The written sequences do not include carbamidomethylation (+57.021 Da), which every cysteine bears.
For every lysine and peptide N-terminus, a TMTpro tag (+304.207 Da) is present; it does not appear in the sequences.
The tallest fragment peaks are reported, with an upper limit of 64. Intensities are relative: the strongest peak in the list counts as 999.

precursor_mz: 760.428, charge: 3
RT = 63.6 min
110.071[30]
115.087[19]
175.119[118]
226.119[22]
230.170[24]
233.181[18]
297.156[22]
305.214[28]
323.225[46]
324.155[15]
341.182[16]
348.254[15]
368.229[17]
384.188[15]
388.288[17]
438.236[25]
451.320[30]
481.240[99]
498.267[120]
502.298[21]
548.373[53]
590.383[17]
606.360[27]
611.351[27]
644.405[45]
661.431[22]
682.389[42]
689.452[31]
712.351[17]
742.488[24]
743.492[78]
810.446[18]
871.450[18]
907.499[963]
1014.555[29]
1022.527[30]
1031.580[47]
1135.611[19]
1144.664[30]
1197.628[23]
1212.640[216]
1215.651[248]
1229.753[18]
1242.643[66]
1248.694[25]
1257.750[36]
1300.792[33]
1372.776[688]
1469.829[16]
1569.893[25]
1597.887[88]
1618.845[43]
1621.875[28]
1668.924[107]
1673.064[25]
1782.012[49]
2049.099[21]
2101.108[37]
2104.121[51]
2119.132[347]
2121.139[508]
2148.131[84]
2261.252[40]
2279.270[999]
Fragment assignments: y1 +R 175.119; y4 +PPE 498.267; y5 +L 611.351; y6 +A 682.389; y7 +Q 810.446; y8 +P 907.499; y9 +D 1022.527; y10 +L 1135.611; y11 +L 1248.694; y15 1618.845; b3 +SLR 661.431; b7 1031.580; b8 +L 1144.664; b9 +L 1257.750; b10 +D 1372.776; b11 +P 1469.829; b12 +Q 1597.887; b13 +A 1668.924; b14 +L 1782.012; y3-NH3 384.188; y4-NH3 481.240; b3-NH3 644.405; b7-NH3 1014.555; a9 1229.753; a12 1569.893; precursor 2279.270; PQ internal 226.119; PQA internal 297.156; PPE internal 324.155; intact tag 305.214
Suggested sequence: SLRPGSELLDPQALPPER (0.99)
Modifications: only the fixed ones
Chemical formula: C94[13C]7H168N26[15N]2O31
Calculated monoisotopic mass: 2278.2606 Da
Bond coverage: 10 of 17
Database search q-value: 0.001
Protein match: Coronin (Coro2a, A0A0G2QC56)
Organism: Rattus norvegicus
Neutral mass: 2278.262 Da
Cleavage: one end was not made by the enzyme
Residues the ladder does not order: S1-R3, P4-E7, P15-E17

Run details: Origin (species): Rattus norvegicus. Proteolysis was carried out with trypsin. Analysis was carried out on Q Exactive HF.